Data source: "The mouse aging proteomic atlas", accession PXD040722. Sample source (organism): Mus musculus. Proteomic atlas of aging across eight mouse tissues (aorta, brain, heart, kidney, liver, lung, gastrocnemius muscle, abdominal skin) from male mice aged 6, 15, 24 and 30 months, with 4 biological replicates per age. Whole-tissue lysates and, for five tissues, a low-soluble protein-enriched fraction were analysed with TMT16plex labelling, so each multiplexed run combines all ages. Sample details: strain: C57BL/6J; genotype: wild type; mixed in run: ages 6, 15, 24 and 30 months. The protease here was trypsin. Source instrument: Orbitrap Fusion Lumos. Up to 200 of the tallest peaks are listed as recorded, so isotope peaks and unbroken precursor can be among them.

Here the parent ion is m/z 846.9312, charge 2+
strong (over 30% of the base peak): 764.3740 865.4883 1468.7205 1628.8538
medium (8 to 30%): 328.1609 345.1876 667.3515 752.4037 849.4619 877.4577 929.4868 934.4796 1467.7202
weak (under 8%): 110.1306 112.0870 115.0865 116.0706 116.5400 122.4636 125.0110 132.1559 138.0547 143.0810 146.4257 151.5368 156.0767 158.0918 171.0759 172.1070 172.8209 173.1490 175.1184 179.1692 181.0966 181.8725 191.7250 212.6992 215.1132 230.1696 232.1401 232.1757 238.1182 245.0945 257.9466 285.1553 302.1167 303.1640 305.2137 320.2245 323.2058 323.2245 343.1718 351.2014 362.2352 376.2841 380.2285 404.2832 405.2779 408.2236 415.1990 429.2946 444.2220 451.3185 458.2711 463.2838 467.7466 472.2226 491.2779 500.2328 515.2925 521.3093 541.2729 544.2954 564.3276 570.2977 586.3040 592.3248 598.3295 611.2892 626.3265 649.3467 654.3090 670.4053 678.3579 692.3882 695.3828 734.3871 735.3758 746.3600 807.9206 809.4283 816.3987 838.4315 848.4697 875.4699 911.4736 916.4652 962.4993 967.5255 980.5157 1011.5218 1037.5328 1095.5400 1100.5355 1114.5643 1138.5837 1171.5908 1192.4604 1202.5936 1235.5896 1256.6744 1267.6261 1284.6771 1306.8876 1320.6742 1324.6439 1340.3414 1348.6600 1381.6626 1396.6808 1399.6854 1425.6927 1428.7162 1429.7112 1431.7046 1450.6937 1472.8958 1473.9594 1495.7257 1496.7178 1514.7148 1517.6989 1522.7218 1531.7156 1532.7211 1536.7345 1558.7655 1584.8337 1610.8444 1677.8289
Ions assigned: y1 = 175.1184, y2 = 232.1401, y3 = 345.1876, y4 = 458.2711, y5 = 515.2925, y8 = 816.3987, y9 = 929.4868, b1 = 362.2352, b2 = 491.2779, b3 = 592.3248, b4 = 649.3467, b5 = 764.3740, b6 = 877.4577, b7 = 934.4796, b10 = 1235.5896, b11 = 1348.6600, y1-NH3 = 158.0918, y2-NH3 = 215.1132, y3-NH3 = 328.1609, y6-CH4SO = 598.3295, y7-CH4SO = 695.3828, y8-CH4SO = 752.4037, y9-CH4SO = 865.4883, y10-CH4SO = 980.5157, y11-CH4SO = 1037.5328, y12-CH4SO = 1138.5837, y13-CH4SO = 1267.6261, b5-H2O = 746.3600, b7-H2O = 916.4652, b9-CH4SO = 1114.5643, b10-CH4SO = 1171.5908, b11-CH4SO = 1284.6771, a2 = 463.2838, a3 = 564.3276, a6 = 849.4619, a11 = 1320.6742, int. GPM[Oxidation] = 302.1167, int. IGPM[Oxidation] = 415.1990, immonium R-NH3 = 112.0870, tag ion = 305.2137
Proposed peptides: {"[TMTpro]-GETGDIGPM[Oxidation]GLP[Oxidation]GR": "tentative, 55%", "[TMTpro]-GETGDIGP[Oxidation]MGLP[Oxidation]GR": "speculative, 20%"}